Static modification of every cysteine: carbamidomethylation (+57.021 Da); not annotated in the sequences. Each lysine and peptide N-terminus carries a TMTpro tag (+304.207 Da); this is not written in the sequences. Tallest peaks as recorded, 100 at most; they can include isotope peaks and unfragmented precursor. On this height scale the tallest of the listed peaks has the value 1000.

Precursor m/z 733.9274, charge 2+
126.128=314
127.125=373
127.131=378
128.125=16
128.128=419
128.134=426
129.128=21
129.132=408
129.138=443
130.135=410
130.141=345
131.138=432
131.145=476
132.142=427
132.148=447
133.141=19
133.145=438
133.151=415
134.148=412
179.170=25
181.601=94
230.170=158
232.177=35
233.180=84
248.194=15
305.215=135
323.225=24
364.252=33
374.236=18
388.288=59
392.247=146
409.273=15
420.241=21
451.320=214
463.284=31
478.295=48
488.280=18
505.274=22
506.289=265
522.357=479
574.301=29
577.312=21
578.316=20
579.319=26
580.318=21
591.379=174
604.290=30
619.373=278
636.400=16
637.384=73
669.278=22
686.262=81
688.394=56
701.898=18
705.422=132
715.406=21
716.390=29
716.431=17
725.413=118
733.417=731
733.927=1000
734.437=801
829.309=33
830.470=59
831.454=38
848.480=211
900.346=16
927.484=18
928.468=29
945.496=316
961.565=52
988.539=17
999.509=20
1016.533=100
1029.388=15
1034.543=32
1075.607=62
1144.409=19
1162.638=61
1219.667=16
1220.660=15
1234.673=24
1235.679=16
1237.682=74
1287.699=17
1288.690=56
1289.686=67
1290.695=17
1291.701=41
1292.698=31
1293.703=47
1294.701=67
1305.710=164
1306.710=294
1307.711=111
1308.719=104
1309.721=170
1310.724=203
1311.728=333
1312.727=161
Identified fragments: 451.32 [y(1) +K], 522.36 [y(2) +A], 637.38 [y(3) +D], 848.48 [y(5) +NP], 961.57 [y(6) +L], 1075.61 [y(7) +N], 392.25 [b(1) +S], 506.29 [b(2) +N], 619.37 [b(3) +L], 830.47 [b(5) +NP], 945.50 [b(6) +D], 1016.53 [b(7) +A], 716.43 [y(4)-H2O], 831.45 [y(5)-NH3], 488.28 [b(2)-H2O], 715.41 [b(4)-H2O], 716.39 [b(4)-NH3], 927.48 [b(6)-H2O], 928.47 [b(6)-NH3], 999.51 [b(7)-NH3], 364.25 [a(1)], 478.30 [a(2)], 591.38 [a(3)], 988.54 [a(7)], 725.41 [p-NH3 2+], 733.93 [p 2+], 305.22 [tag ion], 126.13 [tag reporter], 127.13 [tag reporter], 127.13 [tag reporter], 128.13 [tag reporter], 128.13 [tag reporter], 128.13 [tag reporter], 129.13 [tag reporter], 129.13 [tag reporter], 129.14 [tag reporter], 130.14 [tag reporter], 130.14 [tag reporter], 131.14 [tag reporter], 131.15 [tag reporter], 132.14 [tag reporter], 132.15 [tag reporter], 133.14 [tag reporter], 133.15 [tag reporter], 133.15 [tag reporter], 134.15 [tag reporter]
Sequences that fit:
1. SNLNPDAK (0.95)
Modified residues: only the fixed ones | Theoretical neutral mass: 1465.8386 Da | Precursor error: +1.1 ppm | Backbone bonds with an ion: 6 of 7 | From protein: Polyadenylate-binding protein-interacting protein 2B (Paip2b, Q91W45) | Location: 121-128 | Organism: Mus musculus

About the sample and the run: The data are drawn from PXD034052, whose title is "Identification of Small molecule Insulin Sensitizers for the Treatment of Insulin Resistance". The sample under study is from Mus musculus. Sample conditions: multiplex: pooled TMTpro-16plex channels of mixed experimental conditions. The sample was digested using trypsin. MS/MS on Orbitrap Eclipse, fragmentation by HCD.